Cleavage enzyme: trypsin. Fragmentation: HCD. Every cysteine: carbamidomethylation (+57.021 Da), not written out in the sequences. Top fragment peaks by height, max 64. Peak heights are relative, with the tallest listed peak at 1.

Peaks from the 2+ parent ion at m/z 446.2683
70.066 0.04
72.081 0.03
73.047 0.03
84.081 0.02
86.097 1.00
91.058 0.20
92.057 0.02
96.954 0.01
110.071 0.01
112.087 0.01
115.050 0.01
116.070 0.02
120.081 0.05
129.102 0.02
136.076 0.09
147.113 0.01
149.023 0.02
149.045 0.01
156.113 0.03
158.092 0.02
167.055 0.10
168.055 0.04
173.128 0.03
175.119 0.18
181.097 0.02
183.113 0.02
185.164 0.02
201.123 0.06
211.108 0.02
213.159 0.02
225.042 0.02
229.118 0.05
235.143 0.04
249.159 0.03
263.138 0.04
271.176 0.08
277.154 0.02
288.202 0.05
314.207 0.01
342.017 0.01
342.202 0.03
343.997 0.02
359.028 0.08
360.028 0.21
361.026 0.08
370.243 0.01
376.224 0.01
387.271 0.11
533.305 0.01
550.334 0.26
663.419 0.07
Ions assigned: 175.119: y1 +R; 288.202: y2 +L; 387.271: y3 +V; 550.334: y4 +Y; 663.419: y5 +L; 229.118: b2 +EV; 342.202: b3 +L; 158.092: y1-NH3; 271.176: y2-NH3; 370.243: y3-NH3; 533.305: y4-NH3; 211.108: b2-H2O; 201.123: a2; 314.207: a3; 185.164: VL-CO internal; 213.159: VL internal; 235.143: YV-CO internal; 249.159: LY-CO internal; 263.138: YV internal; 277.154: LY internal; 376.224: VLY internal; 72.081: Imm-V; 86.097: Imm-L/I; 112.087: Imm-R-NH3; 136.076: Imm-Y
Proposed peptide: EVLYVLR
Estimated probability: 0.50
Not ruled out: EVLYVIR - 0.50
The I/L forms fit the peaks equally well.
Precursor neutral mass: 890.522 Da